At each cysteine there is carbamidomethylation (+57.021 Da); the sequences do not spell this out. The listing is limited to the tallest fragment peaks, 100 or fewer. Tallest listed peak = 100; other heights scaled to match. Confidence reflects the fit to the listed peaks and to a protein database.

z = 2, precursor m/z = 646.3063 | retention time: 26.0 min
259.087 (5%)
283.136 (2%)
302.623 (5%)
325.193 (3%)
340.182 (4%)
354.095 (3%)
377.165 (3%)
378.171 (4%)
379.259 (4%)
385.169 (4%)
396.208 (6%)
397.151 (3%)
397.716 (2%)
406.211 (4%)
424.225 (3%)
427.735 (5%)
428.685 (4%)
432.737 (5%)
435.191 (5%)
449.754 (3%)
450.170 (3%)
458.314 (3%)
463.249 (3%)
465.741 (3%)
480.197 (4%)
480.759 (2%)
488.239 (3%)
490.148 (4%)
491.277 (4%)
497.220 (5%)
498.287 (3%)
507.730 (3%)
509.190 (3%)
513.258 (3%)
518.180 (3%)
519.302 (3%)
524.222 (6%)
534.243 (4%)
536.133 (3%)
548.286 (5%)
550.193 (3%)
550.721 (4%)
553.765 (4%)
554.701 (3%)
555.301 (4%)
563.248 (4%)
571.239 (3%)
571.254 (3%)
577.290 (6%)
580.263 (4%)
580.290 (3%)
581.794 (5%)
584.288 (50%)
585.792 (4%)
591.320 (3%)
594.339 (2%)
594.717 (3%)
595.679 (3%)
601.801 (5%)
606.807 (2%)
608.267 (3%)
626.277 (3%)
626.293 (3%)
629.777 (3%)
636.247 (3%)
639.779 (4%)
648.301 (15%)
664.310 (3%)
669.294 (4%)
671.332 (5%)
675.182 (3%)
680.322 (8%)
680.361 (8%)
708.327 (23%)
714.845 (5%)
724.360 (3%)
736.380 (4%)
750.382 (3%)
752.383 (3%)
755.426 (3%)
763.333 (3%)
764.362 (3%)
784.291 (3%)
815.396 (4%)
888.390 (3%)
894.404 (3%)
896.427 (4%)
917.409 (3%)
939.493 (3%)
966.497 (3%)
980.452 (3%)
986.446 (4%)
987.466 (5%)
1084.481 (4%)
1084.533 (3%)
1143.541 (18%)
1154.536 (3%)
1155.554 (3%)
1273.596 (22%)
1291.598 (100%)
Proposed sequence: unidentified
Measured neutral mass: 1290.598 Da

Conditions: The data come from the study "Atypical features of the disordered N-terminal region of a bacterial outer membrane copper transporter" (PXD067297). The specimen is from Caulobacter vibrioides NA1000. The sample: strain: NA1000; medium: PYE. Digest: trypsin. The mass spectrometer used for acquisition was timsTOF Pro.